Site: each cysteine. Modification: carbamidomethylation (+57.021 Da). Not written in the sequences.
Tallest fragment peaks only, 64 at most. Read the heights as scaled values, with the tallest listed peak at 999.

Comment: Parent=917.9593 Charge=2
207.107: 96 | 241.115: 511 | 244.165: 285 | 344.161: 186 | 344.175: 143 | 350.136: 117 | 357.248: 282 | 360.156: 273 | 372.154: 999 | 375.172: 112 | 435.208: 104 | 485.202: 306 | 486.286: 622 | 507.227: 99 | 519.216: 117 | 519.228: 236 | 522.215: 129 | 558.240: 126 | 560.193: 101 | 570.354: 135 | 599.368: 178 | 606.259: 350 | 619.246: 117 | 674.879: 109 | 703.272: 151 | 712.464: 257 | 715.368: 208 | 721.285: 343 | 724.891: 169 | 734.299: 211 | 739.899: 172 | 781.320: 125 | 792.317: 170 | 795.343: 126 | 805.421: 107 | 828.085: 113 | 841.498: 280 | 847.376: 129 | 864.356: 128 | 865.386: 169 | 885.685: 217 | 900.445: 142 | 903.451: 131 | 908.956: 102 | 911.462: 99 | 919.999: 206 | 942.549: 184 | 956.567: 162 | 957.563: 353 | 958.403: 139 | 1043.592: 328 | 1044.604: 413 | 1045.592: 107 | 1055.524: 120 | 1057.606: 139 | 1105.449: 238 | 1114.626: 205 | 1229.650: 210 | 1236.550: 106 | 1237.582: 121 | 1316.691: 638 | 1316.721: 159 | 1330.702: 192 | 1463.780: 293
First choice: DLMFSDSPTELIELPK
Est. probability: 99%
PTMs: none; Calculated monoisotopic mass: 1833.9070 Da; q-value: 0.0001; Residues whose order the peaks leave open: D1-M3, S5-P8, P15-K16
Assignments: 244.17 = y(2) | 357.25 = y(3) | 486.29 = y(4) | 599.37 = y(5) | 712.46 = y(6) | 841.50 = y(7) | 942.55 = y(8) | 360.16 = b(3) | 507.23 = b(4) | 1236.55 = b(11) | 1105.45 = b(10)-H2O | 908.96 = parent-H2O++ | 350.14 = internal-FSD

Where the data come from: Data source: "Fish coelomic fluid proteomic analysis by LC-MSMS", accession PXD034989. enzyme=trypsin. Acquisition instrument: timsTOF Pro.